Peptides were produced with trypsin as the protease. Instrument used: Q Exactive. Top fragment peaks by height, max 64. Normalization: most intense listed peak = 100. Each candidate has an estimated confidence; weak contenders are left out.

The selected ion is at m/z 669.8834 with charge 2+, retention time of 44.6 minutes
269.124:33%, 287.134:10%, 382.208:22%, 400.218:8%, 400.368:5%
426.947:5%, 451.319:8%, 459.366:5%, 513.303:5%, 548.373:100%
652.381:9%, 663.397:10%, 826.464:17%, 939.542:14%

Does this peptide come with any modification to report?
Affirmative: a TMTpro tag on K9.

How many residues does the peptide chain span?
Peptide length = 9 residues.

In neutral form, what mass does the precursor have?
First m/z − 1.00728, then × 2: 1337.752 Da.

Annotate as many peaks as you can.
451.319 y1 +K[TMTpro], 548.373 y2 +P, 663.397 y3 +D, 826.464 y4 +Y, 939.542 y5 +I, 287.134 b3 +NAT, 400.218 b4 +I, 513.303 b5 +I, 269.124 b3-H2O, 382.208 b4-H2O

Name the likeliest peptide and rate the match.
NATIIYDPK[TMTpro] (99%)

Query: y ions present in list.
y1, y2, y3, y4 and y5.

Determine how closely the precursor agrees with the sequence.
Theoretical m/z 669.8831; mass error +0.5 ppm.

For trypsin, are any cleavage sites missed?
No, none.

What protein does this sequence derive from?
Copper-transporting ATPase 1 (ATP7A, Q04656), residues 47 to 55.